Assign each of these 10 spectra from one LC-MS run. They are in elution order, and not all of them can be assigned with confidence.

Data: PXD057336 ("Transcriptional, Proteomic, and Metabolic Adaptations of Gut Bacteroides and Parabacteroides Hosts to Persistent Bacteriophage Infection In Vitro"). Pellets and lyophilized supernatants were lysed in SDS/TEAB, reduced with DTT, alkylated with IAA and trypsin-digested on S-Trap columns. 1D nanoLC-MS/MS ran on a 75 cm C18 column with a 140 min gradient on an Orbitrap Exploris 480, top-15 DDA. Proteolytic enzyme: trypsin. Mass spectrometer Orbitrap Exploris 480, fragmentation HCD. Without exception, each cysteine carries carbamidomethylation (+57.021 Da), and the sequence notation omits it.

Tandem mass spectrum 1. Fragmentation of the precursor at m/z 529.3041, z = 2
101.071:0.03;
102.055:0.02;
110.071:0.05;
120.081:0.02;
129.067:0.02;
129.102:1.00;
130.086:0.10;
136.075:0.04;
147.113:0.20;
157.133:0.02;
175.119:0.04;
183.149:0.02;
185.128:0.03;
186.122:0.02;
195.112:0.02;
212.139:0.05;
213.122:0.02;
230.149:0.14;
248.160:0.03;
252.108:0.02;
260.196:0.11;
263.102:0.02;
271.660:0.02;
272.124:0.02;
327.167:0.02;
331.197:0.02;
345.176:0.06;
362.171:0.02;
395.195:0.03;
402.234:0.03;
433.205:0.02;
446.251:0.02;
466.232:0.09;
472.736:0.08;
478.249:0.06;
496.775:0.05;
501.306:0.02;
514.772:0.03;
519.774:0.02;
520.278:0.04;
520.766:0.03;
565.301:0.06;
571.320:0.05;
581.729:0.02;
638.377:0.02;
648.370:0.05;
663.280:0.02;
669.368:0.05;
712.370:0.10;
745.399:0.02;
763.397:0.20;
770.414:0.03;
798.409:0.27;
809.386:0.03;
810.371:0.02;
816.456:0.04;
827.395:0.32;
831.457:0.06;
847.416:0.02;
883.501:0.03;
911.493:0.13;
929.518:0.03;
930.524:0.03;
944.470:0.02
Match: GAIARAEELK (confidence 0.75)
Peak assignments: 101.071 [a2]; 102.055 [E immonium]; 129.067 [b2]; 129.102 [y1-18]; 130.086 [y1-17]; 147.113 [y1]; 260.196 [y2]; 669.368 [b7]; 770.414 [a8]; 798.409 [b8]; 816.456 [y7]; 883.501 [a9]; 911.493 [b9]
Probable co-eluting peptide: TKDFVAM[+15.9949]TK (2+, m/z 528.77): 230.149 [b2]; 248.160 [y2]; 345.176 [b3]; 395.195 [y3]; 466.232 [y4]; 565.301 [y5]; 712.370 [y6]; 809.386 [b7]; 827.395 [y7]

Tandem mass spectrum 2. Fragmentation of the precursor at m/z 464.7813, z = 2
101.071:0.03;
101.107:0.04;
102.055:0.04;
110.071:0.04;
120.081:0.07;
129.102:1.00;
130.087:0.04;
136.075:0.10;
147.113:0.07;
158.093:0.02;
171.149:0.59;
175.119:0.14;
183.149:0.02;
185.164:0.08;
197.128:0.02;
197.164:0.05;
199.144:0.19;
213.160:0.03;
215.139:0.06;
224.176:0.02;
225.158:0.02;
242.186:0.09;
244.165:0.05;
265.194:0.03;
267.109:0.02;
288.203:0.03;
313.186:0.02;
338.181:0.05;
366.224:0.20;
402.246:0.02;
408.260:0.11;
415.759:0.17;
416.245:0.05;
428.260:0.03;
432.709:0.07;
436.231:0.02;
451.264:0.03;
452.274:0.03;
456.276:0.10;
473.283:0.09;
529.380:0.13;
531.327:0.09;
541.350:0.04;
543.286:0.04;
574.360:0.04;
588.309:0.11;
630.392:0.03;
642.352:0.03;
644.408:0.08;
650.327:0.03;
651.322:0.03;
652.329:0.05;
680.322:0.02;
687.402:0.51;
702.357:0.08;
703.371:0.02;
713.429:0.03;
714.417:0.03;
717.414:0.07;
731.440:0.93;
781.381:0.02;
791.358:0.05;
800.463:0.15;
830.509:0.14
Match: KLVDALGGR (confidence 0.90)
Peak assignments: 101.107 [a1]; 158.093 [y1-17]; 175.119 [y1]; 224.176 [b2-18]; 225.158 [b2-17]; 242.186 [b2]; 402.246 [y4]; 456.276 [b4]; 473.283 [y5]; 588.309 [y6]; 800.463 [y8]

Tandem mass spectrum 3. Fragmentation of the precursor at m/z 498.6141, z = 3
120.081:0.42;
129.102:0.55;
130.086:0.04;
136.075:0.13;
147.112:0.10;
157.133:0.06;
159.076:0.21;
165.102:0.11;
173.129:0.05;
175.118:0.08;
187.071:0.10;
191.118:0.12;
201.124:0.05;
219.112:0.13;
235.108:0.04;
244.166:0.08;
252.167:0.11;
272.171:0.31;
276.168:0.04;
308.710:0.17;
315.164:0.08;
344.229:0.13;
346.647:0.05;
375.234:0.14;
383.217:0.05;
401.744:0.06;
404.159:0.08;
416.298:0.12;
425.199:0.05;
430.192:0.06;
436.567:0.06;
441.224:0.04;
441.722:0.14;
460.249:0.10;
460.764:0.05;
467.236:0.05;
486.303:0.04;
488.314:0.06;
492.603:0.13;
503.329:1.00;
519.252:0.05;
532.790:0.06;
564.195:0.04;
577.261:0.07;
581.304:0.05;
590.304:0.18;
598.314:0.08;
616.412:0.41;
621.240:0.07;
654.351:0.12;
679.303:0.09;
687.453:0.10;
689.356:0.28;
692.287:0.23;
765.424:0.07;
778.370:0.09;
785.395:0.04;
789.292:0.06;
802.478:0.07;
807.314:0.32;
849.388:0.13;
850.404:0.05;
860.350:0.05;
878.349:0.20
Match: [+42.0106]-EKHFFFISLRK (confidence 0.40) or EK[+42.0106]HFFFISLRK (confidence 0.05)
Peak assignments for the first candidate: 120.081 [F immonium]; 129.102 [y1-18]; 130.086 [y1-17]; 147.112 [y1]; 219.112 [b3(2+)]; 252.167 [y4(2+)]; 308.710 [y5(2+)]; 416.298 [y3]; 486.303 [y4-17]; 503.329 [y4]; 616.412 [y5]

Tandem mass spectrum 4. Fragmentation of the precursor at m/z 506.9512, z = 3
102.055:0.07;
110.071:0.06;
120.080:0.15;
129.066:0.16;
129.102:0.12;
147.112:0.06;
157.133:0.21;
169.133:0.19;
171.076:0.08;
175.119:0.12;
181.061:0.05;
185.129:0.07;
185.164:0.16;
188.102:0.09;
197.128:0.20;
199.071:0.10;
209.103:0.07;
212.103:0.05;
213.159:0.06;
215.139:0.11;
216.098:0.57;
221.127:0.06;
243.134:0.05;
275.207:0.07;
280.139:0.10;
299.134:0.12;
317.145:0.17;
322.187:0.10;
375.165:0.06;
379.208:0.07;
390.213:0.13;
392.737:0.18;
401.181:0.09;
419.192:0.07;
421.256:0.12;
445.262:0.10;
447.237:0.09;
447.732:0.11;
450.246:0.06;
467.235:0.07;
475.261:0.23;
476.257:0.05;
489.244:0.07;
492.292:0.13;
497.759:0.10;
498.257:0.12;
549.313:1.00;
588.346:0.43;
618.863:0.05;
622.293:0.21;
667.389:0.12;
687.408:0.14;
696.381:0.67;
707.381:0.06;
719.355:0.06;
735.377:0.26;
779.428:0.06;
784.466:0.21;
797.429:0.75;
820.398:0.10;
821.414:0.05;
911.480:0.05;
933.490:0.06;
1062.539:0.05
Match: AAIDHNIPLITNAR (confidence 0.65)
Peak assignments: 110.071 [H immonium]; 175.119 [y1]; 392.737 [y7(2+)]; 622.293 [b6]; 687.408 [y6]; 707.381 [a7]; 735.377 [b7]; 784.466 [y7]
Probable co-eluting peptide: TNTFGAVFR (2+, m/z 506.76): 216.098 [b2]; 317.145 [b3]; 322.187 [y2]; 421.256 [y3]; 492.292 [y4]; 549.313 [y5]; 696.381 [y6]; 797.429 [y7]

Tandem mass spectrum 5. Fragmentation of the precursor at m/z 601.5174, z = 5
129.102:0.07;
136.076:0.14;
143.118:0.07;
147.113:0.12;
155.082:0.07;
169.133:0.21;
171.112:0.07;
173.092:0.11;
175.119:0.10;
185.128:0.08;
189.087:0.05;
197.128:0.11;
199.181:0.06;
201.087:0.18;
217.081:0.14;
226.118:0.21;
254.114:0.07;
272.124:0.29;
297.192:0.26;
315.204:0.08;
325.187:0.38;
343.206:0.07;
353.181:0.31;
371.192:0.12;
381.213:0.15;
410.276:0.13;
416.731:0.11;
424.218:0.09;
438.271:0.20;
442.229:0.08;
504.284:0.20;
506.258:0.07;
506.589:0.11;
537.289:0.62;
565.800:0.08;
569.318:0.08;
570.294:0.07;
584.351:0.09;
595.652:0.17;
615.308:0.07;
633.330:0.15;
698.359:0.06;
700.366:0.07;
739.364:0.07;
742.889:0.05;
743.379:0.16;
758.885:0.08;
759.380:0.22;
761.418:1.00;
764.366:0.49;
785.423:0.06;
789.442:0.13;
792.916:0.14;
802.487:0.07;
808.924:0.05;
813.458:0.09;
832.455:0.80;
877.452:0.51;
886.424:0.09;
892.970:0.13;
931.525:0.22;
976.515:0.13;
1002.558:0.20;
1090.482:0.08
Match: unknown
Some peaks fit a peptide that may have been co-isolated: AGPVLMEPIM[+15.9949]K (2+, m/z 601.32): 147.113 [y1]; 226.118 [b3]; 325.187 [b4]; 438.271 [b5]; 504.284 [y4]; 633.330 [y5]; 698.359 [b7]; 764.366 [y6]; 877.452 [y7]; 976.515 [y8]

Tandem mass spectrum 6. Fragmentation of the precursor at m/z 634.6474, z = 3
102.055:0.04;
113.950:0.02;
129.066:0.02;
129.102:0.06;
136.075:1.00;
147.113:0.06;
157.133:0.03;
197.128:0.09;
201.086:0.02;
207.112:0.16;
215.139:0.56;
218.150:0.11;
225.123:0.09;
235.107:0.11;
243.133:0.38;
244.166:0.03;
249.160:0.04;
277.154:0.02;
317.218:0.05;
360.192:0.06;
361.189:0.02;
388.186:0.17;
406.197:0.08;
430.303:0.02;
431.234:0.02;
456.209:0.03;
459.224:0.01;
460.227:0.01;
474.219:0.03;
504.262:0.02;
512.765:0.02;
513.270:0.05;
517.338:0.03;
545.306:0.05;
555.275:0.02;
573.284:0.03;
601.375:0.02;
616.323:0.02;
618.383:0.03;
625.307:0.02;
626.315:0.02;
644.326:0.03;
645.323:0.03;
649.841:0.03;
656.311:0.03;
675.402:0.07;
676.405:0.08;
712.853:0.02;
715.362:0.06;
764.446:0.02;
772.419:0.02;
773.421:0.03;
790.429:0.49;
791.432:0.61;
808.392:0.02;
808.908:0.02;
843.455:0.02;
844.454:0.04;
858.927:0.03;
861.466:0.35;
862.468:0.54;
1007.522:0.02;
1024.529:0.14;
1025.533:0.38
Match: unidentified

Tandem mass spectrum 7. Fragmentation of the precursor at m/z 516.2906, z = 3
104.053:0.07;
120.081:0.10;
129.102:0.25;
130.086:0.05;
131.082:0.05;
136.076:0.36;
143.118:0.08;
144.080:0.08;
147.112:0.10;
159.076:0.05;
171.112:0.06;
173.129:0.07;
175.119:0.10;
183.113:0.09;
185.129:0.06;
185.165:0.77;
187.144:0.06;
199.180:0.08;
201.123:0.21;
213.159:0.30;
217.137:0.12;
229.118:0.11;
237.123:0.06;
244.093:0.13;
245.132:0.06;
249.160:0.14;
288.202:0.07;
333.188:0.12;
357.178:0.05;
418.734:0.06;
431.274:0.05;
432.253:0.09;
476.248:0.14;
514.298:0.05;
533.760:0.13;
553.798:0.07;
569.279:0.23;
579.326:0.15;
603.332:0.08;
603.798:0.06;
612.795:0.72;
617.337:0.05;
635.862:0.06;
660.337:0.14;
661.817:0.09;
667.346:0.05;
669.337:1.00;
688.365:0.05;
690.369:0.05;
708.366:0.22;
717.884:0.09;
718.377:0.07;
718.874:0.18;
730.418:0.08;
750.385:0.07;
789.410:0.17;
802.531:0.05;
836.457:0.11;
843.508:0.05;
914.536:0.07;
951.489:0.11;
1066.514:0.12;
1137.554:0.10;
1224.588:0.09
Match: YIDQIAIIADQRK (confidence 0.90)
Peak assignments: 129.102 [y1-18]; 130.086 [y1-17]; 136.076 [Y immonium]; 147.112 [y1]; 249.160 [a2]; 431.274 [y3]; 617.337 [y5]; 635.862 [y11(2+)]; 730.418 [y6]; 843.508 [y7]; 914.536 [y8]
Probable co-eluting peptide: LVLSADDKEFVGTR (3+, m/z 517.28): 175.119 [y1]; 213.159 [b2]; 333.188 [y3]; 579.326 [y5]; 708.366 [y6]; 951.489 [y8]; 1066.514 [y9]; 1137.554 [y10]; 1224.588 [y11]

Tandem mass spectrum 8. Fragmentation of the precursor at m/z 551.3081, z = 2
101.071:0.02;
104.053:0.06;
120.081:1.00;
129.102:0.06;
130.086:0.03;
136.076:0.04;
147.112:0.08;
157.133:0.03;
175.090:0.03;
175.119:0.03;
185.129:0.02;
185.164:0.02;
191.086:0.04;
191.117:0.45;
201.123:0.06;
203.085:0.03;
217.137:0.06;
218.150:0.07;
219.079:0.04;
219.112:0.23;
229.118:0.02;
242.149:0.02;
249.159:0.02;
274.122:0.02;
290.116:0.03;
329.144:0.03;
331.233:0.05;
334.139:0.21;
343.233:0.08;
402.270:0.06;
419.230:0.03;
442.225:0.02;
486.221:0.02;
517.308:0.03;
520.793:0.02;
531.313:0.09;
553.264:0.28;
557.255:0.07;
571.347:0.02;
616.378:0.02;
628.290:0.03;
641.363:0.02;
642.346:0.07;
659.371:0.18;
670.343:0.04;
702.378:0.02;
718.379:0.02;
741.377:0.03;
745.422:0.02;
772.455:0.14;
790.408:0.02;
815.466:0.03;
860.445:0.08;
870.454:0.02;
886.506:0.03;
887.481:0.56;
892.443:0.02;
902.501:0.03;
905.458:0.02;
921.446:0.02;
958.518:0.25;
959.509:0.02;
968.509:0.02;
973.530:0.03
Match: unknown

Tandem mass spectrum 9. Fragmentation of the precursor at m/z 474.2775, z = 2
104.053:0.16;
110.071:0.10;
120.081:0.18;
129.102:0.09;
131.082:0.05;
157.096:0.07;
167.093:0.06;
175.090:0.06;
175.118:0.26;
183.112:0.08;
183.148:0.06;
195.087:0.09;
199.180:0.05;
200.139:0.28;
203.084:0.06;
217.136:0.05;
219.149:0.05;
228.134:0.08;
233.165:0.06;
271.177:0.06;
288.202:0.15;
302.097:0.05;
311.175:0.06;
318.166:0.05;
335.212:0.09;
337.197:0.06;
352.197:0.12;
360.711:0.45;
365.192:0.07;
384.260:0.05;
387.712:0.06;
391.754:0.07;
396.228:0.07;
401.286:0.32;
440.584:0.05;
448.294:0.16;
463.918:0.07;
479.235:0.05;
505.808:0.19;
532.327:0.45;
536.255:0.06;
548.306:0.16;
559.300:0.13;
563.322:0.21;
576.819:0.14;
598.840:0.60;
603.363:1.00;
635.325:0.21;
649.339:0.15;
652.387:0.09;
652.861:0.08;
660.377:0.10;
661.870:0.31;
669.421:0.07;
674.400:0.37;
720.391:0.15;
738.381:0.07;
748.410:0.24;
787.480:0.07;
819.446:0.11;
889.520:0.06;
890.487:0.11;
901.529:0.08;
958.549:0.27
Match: KALSSGKEK (confidence 0.50)
Peak assignments: 129.102 [y1-18]; 183.112 [b2-17]; 200.139 [b2]; 318.166 [y6(2+)]; 548.306 [y5]; 635.325 [y6]; 748.410 [y7]; 819.446 [y8]

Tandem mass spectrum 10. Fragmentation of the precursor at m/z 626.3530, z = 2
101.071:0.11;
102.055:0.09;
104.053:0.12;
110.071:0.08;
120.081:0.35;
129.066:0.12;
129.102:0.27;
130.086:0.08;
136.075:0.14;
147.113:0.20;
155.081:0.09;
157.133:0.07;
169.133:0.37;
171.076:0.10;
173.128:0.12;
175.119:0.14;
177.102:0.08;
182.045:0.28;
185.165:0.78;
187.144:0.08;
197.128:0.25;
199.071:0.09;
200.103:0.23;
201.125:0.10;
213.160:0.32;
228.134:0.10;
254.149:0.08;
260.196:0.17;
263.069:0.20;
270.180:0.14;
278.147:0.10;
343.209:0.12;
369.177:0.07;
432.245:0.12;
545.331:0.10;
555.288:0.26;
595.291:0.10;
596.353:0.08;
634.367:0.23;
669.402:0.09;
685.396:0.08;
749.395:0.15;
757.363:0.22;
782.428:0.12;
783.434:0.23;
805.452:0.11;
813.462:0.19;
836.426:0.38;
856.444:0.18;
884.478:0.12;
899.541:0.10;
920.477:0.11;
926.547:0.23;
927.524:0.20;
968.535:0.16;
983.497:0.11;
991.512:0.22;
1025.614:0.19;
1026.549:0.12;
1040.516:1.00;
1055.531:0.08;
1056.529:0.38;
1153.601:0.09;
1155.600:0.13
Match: unknown
Some peaks fit a peptide that may have been co-isolated: VLGFSDFQIAR (2+, m/z 626.84): 175.119 [y1]; 213.160 [b2]; 270.180 [b3]; 634.367 [y5]; 749.395 [y6]; 836.426 [y7]; 983.497 [y8]; 1040.516 [y9]; 1153.601 [y10]